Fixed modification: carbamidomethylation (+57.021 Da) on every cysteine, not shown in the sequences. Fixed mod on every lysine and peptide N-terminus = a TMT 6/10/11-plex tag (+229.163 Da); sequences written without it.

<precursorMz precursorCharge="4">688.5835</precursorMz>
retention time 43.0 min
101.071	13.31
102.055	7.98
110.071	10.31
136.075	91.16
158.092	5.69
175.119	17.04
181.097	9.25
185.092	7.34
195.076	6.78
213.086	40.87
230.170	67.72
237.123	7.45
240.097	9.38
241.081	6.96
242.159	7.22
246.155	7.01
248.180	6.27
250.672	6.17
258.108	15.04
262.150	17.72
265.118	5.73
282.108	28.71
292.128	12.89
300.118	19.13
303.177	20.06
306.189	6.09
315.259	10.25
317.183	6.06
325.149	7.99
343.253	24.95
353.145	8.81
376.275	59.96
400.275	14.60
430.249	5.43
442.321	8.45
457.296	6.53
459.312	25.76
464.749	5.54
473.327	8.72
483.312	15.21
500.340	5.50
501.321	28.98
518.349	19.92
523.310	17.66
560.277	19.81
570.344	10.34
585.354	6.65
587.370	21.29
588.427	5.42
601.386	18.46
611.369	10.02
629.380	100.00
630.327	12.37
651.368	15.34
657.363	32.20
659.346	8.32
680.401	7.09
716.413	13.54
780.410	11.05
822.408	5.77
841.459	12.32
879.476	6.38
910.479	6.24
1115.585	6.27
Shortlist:
* LGTQPDSASSTYQENYEQM[Oxidation]K	highly likely, 90%
Formula: C111[13C]8H185N27[15N]2O43S
Calculated mass: 2750.3111 Da
Mass error: -2.2 ppm
Matched intensity: 70%
Measured neutral mass: 2750.305 Da
Order not shown by the fragments: P5-D6, S7-Y16
Interpreted peaks: 376.275 y1, 523.310 y2, 651.368 y3, 780.410 y4, 343.253 b1, 400.275 b2, 501.321 b3, 629.380 b4, 841.459 b6, 459.312 y2-CH4SO, 587.370 y3-CH4SO, 716.413 y4-CH4SO, 879.476 y5-CH4SO, 483.312 b3-H2O, 611.369 b4-H2O, 910.479 b7-H2O, 315.259 a1, 473.327 a3, 601.386 a4, 185.092 int PD-CO, 213.086 int PD, 237.123 int TY-CO, 240.097 int QE-H2O, 258.108 int QE, 265.118 int TY, 282.108 int PDS-H2O, 292.128 int YQ, 300.118 int PDS, 101.071 imm. Q, 102.055 imm. E, 136.075 imm. Y, 230.170 whole tag

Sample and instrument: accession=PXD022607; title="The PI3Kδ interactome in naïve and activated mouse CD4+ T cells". The biological material was derived from Mus musculus. Experimental condition: material: CD4+ T cell blasts; extract: streptavidin affinity purification; mixed: p110δ-AviTag vs control pull-down, unstimulated vs TCR-stimulated. The protease here was trypsin. These are HCD spectra acquired on Q Exactive Plus.